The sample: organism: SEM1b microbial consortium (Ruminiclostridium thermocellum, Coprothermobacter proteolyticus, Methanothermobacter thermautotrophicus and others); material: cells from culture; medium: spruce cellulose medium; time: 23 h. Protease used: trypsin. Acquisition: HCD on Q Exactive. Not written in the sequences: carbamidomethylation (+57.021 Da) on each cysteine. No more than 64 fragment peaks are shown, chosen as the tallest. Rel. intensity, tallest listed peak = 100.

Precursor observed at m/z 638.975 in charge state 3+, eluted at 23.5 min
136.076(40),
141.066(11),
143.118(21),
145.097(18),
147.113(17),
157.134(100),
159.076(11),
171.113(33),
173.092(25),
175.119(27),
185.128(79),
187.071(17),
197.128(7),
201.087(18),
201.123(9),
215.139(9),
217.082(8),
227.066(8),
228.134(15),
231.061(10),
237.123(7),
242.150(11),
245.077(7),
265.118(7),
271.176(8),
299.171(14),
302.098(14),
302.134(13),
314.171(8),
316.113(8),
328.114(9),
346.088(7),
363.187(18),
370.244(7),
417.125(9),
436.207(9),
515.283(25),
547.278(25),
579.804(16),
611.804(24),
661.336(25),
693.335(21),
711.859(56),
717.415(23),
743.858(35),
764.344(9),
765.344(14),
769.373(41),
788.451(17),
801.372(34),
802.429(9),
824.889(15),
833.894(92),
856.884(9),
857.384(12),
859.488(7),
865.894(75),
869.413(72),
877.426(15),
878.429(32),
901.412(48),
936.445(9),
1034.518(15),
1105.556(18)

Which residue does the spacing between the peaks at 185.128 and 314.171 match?
The gap amounts to 129.043; the matching residue is glutamine (Q) with deamidation at residue mass 129.043.

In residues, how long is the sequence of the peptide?
It has 16 residues.

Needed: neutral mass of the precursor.
1913.903 Da. Working: subtract the proton mass 1.00728 from the m/z, then multiply by 3.

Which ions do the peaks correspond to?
[(175.119, "y1"), (769.373, "y6"), (547.278, "y9++"), (611.804, "y10++"), (693.335, "y11++"), (743.858, "y12++"), (801.372, "y13++"), (865.894, "y14++"), (901.412, "y15++"), (185.128, "b2"), (314.171, "b3"), (515.283, "y9-CH4SO++"), (579.804, "y10-CH4SO++"), (661.336, "y11-CH4SO++"), (711.859, "y12-CH4SO++"), (833.894, "y14-CH4SO++"), (856.884, "y14-H2O++"), (857.384, "y14-NH3++"), (869.413, "y15-CH4SO++"), (157.134, "a2"), (173.092, "internal AQ(deam)-CO"), (201.087, "internal AQ(deam)"), (217.082, "internal DT"), (228.134, "internal NI"), (237.123, "internal TY-CO"), (245.077, "internal Q(deam)D"), (265.118, "internal TY"), (316.113, "internal AQ(deam)D"), (136.076, "Y immonium")]

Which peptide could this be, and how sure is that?
LAQ(deam)DTYEARPNIM(ox)GYR [almost certain, 98%]

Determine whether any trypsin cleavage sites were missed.
None.

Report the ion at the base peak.
m/z 157.134 is identified as a2, representing the first 2 residues (LA), charge 1+, minus CO.